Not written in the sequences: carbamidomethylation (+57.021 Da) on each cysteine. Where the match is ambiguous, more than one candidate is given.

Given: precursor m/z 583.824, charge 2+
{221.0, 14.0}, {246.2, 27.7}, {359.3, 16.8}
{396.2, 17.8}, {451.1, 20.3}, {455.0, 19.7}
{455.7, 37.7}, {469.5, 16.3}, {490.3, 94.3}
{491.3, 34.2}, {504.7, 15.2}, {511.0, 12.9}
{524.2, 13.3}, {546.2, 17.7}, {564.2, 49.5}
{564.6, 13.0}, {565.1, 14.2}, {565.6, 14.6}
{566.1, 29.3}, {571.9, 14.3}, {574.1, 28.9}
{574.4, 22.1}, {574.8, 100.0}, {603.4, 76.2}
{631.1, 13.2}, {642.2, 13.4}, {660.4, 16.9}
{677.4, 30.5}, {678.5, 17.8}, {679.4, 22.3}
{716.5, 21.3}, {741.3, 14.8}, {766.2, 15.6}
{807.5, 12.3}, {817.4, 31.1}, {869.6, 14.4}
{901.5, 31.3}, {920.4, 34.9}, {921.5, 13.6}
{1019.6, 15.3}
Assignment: YGETLLPFVK, probability 0.99
PTMs: none; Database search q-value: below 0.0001; Organism: Prymnesium parvum; Measured neutral mass: 1165.633 Da
Identified fragments:
574.8	p-18^2+
490.3	y4
603.4	y5
564.2	b5
491.3	y4 iso1
817.4	y7
677.4	b6
246.2	y2
716.5	y6
451.1	b4
678.5	b6 iso1
546.2	b5-18
221.0	b2

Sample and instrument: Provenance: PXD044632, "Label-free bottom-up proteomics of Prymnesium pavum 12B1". Sample species: Prymnesium parvum. Sample conditions: strain: 12B1; material: lyophilized cell pellet; extract: tryptic peptides (urea/SDS lysate). enzyme=trypsin. Measured on Orbitrap Fusion (CID). MS2 resolution: low (0.5 m/z tolerance).